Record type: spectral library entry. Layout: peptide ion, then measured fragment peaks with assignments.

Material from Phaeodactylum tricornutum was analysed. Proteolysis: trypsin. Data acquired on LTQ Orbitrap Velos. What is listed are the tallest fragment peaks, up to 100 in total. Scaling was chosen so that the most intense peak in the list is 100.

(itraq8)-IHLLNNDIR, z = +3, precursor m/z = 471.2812
110.071   91 <imm. H>; 112.087   1 <imm. R-NH3>; 136.075   2; 141.094   3; 143.100   3
145.102   3; 147.109   3; 149.117   2; 153.108   4; 156.113   2
157.097   1; 159.092   1; 159.102   2; 161.111   2; 166.061   2
169.133   1; 175.119   20 <y1>; 197.116   1; 199.181   4; 201.123   1
201.184   2; 203.183   1; 209.078   1; 219.194   3; 221.194   1
223.155   6 <internal HL-CO>; 228.134   3 <internal LN>; 229.093   3 <internal NN>; 230.076   1 <internal ND>; 234.123   1
239.124   2; 251.150   6 <internal HL>; 253.140   1; 256.184   5; 264.182   8
267.120   3; 271.176   6 <y2-NH3>; 277.679   2; 278.180   85 <b2^2>; 288.203   78 <y2>
295.188   3; 304.227   4; 305.209   13; 309.203   1; 320.725   5
325.162   8; 327.094   2; 334.722   21 <b3^2>; 344.120   6 <internal NND>; 346.224   1
377.270   2; 383.204   43; 390.299   8 <a1>; 391.265   3 <b4^2>; 397.224   2
403.233   1 <y3>; 417.289   4; 418.293   100 <b1>; 439.270   1; 440.178   2
448.286   4 <b5^2>; 457.204   4 <internal LNND>; 483.216   1; 497.773   5 <y8^2>; 505.308   2 <b6^2>
508.336   5; 517.273   7 <y4>; 523.307   1; 527.356   8 <a2>; 553.268   1
553.813   2 <b7-H2O^2>; 554.301   3 <b7-NH3^2>; 555.352   31 <b2>; 562.324   2; 562.820   14 <b7^2>
570.294   2; 597.262   1; 614.289   5 <y5-NH3>; 631.315   36 <y5>; 635.383   1
636.389   5; 642.284   3; 652.401   1; 653.408   2; 668.434   5 <b3>
679.405   2; 707.347   4; 727.371   3 <y6-NH3>; 744.399   54 <y6>; 755.368   4
781.530   1 <b4>; 792.484   1; 794.491   1; 796.490   2; 798.490   2
807.464   5; 840.461   2 <y7-NH3>; 857.484   28 <y7>; 994.544   3 <y8>; 1107.617   1 <b7-NH3>
Probability correct: 99%

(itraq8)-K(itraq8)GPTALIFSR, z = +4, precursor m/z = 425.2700
132.101   3; 136.076   88; 141.095   4; 143.101   5; 143.117   4
145.102   3; 147.109   4; 153.109   22; 161.106   50; 175.119   15 <y1>
199.181   9 <internal LI-CO>; 205.113   4 <y3^2>; 218.127   6; 219.194   5; 227.176   3 <internal LI>
245.125   4 <y2-NH3>; 253.104   6; 261.655   11 <y4^2>; 262.150   13 <y2>; 277.147   17
285.145   4; 288.203   11; 299.659   4; 305.209   17 <cleaved tag>; 310.181   6
311.143   5; 316.212   4; 318.196   4 <y5^2>; 325.160   5; 325.544   26
328.170   5; 331.547   12; 334.162   5; 339.892   10; 349.223   21
351.177   11; 365.192   14; 368.755   4; 369.256   31 <b1^2>; 373.218   3
391.259   8; 392.192   5 <y3-NH3>; 397.263   5; 397.767   57 <b2^2>; 409.219   100 <y3>
418.291   7; 419.260   4; 419.559   4; 419.886   3; 420.223   9
435.247   17; 442.739   6; 451.216   4; 468.273   14; 474.806   7
487.312   9; 487.813   30 <b4-H2O^2>; 489.245   12; 496.818   28 <b4^2>; 505.329   7
506.272   59; 509.334   4; 510.324   7; 518.339   20; 520.257   5
522.303   75 <y4>; 523.330   16 <b5-H2O^2>; 527.775   5; 531.837   12; 532.336   100 <b5^2>
559.774   16; 564.398   6; 565.873   4; 574.879   9; 579.873   18 <b6-H2O^2>
582.318   4; 584.319   5; 588.377   7; 588.878   57 <b6^2>; 594.313   5
603.323   3; 604.382   4; 605.402   3; 611.341   3; 616.314   16
619.356   29; 620.351   4; 635.386   22 <y5>; 645.424   3 <b7^2>; 665.859   4
667.315   5; 668.327   8; 669.322   4; 676.375   66; 706.424   16 <y6>
747.416   21; 807.462   6 <y7>; 839.442   17; 884.480   3; 953.478   11
Probability correct: 99%

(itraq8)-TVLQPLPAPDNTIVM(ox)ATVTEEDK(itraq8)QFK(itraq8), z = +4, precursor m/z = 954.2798
101.071   4 <imm. Q>; 141.102   2 <internal PA-CO>; 169.097   4 <internal PA>; 183.149   19 <internal PL-CO>; 201.184   3
211.144   5 <internal PL>; 219.194   7; 221.193   5; 223.202   2; 242.150   5 <internal LQ>
305.209   3 <cleaved tag>; 309.708   19; 318.222   3; 323.218   2; 327.131   3 <internal PDN>
373.737   28; 379.233   3 <internal PLPA>; 406.255   3 <b1>; 410.168   6; 422.264   36
428.178   6 <internal PDNT>; 451.315   9 <y1>; 465.311   2; 478.808   5; 505.325   18 <b2>
506.322   3; 522.511   2; 527.324   2; 527.836   2; 541.255   3 <internal PDNTI>
578.258   3; 579.870   6 <y4^2>; 596.271   3; 598.385   3 <y2>; 618.409   23 <b3>
640.329   4 <internal PDNTIV>; 701.907   2 <y6^2>; 726.442   2 <y3>; 743.381   18; 745.466   3
746.467   100 <b4>; 766.430   2 <y7^2>; 767.430   5; 767.929   5; 776.434   15
783.353   6; 808.408   2; 816.951   13 <y8^2>; 823.968   2; 866.489   6 <y9^2>
876.476   5; 891.460   4; 891.796   7; 897.474   30 <y18^3>; 917.007   14 <y10^2>
921.475   4; 928.618   4; 932.170   2; 932.508   6; 939.467   3
946.037   2; 947.832   7; 949.900   2; 952.016   3; 952.528   14 <y11^2>
956.604   53 <b6>; 994.047   4 <y12-CH4SO^2>; 1023.549   3 <y22^3>; 1026.051   18 <y12^2>; 1043.575   5 <y13-CH4SO^2>
1051.006   2; 1058.540   2; 1066.591   3; 1075.084   5; 1075.578   29 <y13^2>
1100.632   2; 1124.696   30 <b8>; 1132.119   7 <y14^2>; 1158.720   4; 1182.637   4 <y15^2>
1239.683   4; 1240.643   3; 1273.824   2; 1278.131   3; 1298.200   3
1313.708   3 <y18-CH4SO^2>; 1314.200   6 <y18-CH4SO^2 isotope>; 1321.148   3; 1337.696   5; 1345.706   27 <y18^2>
1349.661   2; 1381.196   4; 1393.225   2; 1397.757   9 <y20-CH4SO^2>; 1420.739   6 <y20-H2O^2>
1429.321   3; 1429.751   55 <y20^2>; 1534.816   2 <y22^2>; 1535.293   4; 1632.861   3
Probability correct: 99%

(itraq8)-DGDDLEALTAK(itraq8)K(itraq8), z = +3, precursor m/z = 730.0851
102.055   12 <imm. E>; 110.071   18; 139.087   10; 141.102   7; 143.101   9
145.108   12; 147.109   7; 149.116   11; 157.097   11; 158.080   7
159.104   9; 160.088   5; 161.110   12; 162.094   7; 163.109   6
170.102   4; 170.118   5; 175.119   6; 183.149   5; 188.111   5
190.053   4; 193.141   25; 201.184   28; 203.183   11; 205.190   21
219.194   40; 221.195   14; 223.201   27; 281.197   8; 305.208   21 <cleaved tag>
384.242   17; 410.699   4; 418.299   4; 420.235   41 <b1>; 442.309   4 <y2^2>
451.314   39 <y1>; 475.222   7; 477.824   7 <y3^2>; 504.266   4; 504.764   5
505.733   4; 510.734   5; 528.351   13 <y4^2>; 565.365   5; 568.790   10
584.894   5 <y5^2>; 592.284   13 <b3>; 592.974   7; 617.313   8; 620.417   8 <y6^2>
620.909   6; 635.990   4; 648.398   4; 666.403   7; 673.852   5
707.310   33 <b4>; 707.700   4; 713.371   4; 713.617   6; 724.089   10 <precursor-H2O^3>
738.880   5; 741.477   7 <y8^2>; 762.910   8; 763.421   6; 771.409   4
803.392   5; 820.393   15 <b5>; 837.528   4; 869.480   11 <b11^2>; 870.468   11
878.480   5; 883.607   8 <y2>; 885.014   14 <y11^2>; 921.425   4; 933.526   13
934.504   4; 942.026   9; 942.527   100; 949.438   24 <b6>; 954.646   8 <y3>
983.526   16; 985.536   23; 986.560   5; 1011.567   11; 1013.582   6
1014.071   4; 1014.574   9; 1020.458   22 <b7>; 1021.076   17; 1021.438   7
1021.614   7; 1022.587   12; 1055.697   11 <y4>; 1133.559   9 <b8>; 1136.562   5
1168.792   4 <y5>; 1305.621   6 <b10>; 1433.722   4; 1579.865   9; 1665.836   4
Probability correct: 99%

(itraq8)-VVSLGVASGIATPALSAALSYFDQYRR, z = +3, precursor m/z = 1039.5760
139.086   3; 141.100   3; 143.101   4; 145.105   5; 147.108   3
149.117   4; 175.119   14 <y1>; 201.184   7; 211.142   4; 219.196   7
223.202   3; 270.146   3 <internal ATP>; 280.166   4; 298.177   5; 305.209   13
311.675   35 <y4^2>; 376.283   11 <a1>; 403.276   4; 404.278   78 <b1>; 430.277   5
465.802   4; 503.347   34 <b2>; 528.822   7; 543.837   3; 572.368   6 <b3-H2O>
585.357   5; 590.378   16 <b3>; 594.365   11; 622.344   23 <y4>; 675.471   3 <a4>
685.459   4 <b4-H2O>; 695.345   4 <y11^2>; 703.465   12 <b4>; 759.486   7; 760.484   18 <b5>
859.553   15 <b6>; 861.542   3; 879.454   12 <y15^2>; 879.954   16 <y15^2 isotope>; 891.957   8
929.980   4 <y16^2>; 930.595   9 <b7>; 931.581   4; 965.498   5 <y17^2>; 987.591   7
1022.531   5; 1025.221   5; 1033.573   6 <precursor-H2O^3>; 1050.542   7 <y19^2>; 1051.571   5
1066.495   4; 1074.641   12 <b9>; 1086.667   5; 1094.063   9 <y20^2>; 1097.510   3
1099.591   3; 1114.546   6; 1115.531   3; 1117.500   4 <y8-NH3>; 1129.583   20 <y21^2>
1134.564   3; 1169.698   6 <b10-H2O>; 1179.120   4 <y22^2>; 1179.615   12 <y22^2 isotope>; 1180.655   3
1186.739   3; 1187.720   27 <b10>; 1207.626   33 <y23^2>; 1258.789   5 <b11>; 1259.758   3
1264.165   14 <y24^2>; 1265.648   3; 1298.691   3 <y25-H2O^2>; 1299.174   3 <y25-NH3^2>; 1301.629   4 <y10-NH3>
1307.686   41 <y25^2>; 1335.699   4; 1348.709   4 <y26-NH3^2>; 1357.216   50 <y26^2>; 1357.719   100 <y26^2 isotope>
1359.804   8 <b12>; 1360.829   5; 1362.188   3; 1362.710   4; 1389.704   3 <y11>
1398.249   4; 1406.755   45; 1448.289   4; 1448.762   5; 1449.765   11
1459.686   5 <y12-NH3>; 1460.727   5; 1476.745   5 <y12>; 1478.770   7; 1485.795   7
1486.788   10; 1586.775   3; 1740.867   3 <y15-NH3>; 1741.901   4; 1757.880   6 <y15>
Probability correct: 99%

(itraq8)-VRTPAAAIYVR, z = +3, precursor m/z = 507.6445
112.087   11 <imm. R-NH3>; 136.076   69 <imm. Y>; 141.102   8 <internal PA-CO>; 142.097   4; 145.110   3
147.110   3; 149.118   3; 153.107   10; 157.097   4; 158.092   13 <y1-NH3>
159.104   5; 160.004   3; 162.114   7; 163.098   4; 169.097   7 <internal PA>
175.119   99 <y1>; 219.194   8; 221.193   4; 233.564   3; 235.144   8
239.152   4; 240.134   4 <internal PAA>; 257.160   12 <y2-NH3>; 266.695   4; 274.186   6 <y2>
280.192   3; 280.692   46 <b2^2>; 304.986   3; 305.209   7 <cleaved tag>; 309.203   9
311.171   4 <internal PAAA>; 317.219   31; 319.674   5; 322.704   8 <b3-NH3^2>; 331.216   18 <b3^2>
371.225   5 <b4-NH3^2>; 392.243   5; 401.261   6; 404.276   18 <b1>; 415.261   12 <b5^2>
420.224   13 <y3-NH3>; 422.302   3; 424.810   5; 430.754   15 <y8^2>; 436.784   8
437.250   27 <y3>; 450.780   27 <b6^2>; 464.281   4; 472.304   4; 485.795   7
486.298   100 <b7^2>; 486.608   7; 491.310   9; 492.641   6; 492.968   94
495.961   4; 501.642   41 <precursor-H2O^3>; 518.359   5; 520.830   5; 528.843   8
542.840   75 <b8^2>; 544.355   8; 550.335   25 <y4>; 559.321   4 <y10^2>; 608.862   37
610.380   6; 621.372   31 <y5>; 624.371   28 <b9^2>; 638.339   6; 644.400   24 <b3-NH3>
651.864   6; 664.582   3; 664.897   6 <b10-H2O^2>; 665.899   8; 673.917   4 <b10^2>
677.900   12; 678.904   16; 686.907   39; 687.908   60; 690.407   9
692.408   41 <y6>; 710.844   3; 716.390   8; 763.443   30 <y7>; 774.959   5
786.541   4; 812.494   8 <b5-NH3>; 860.498   64 <y8>; 884.478   7; 900.553   6 <b6>
917.526   4; 918.513   6; 961.546   19 <y9>; 971.588   32 <b7>; 1056.690   4
1084.675   19 <b8>; 1149.328   3; 1200.716   3; 1247.749   6 <b9>; 1266.120   3
Probability correct: 99%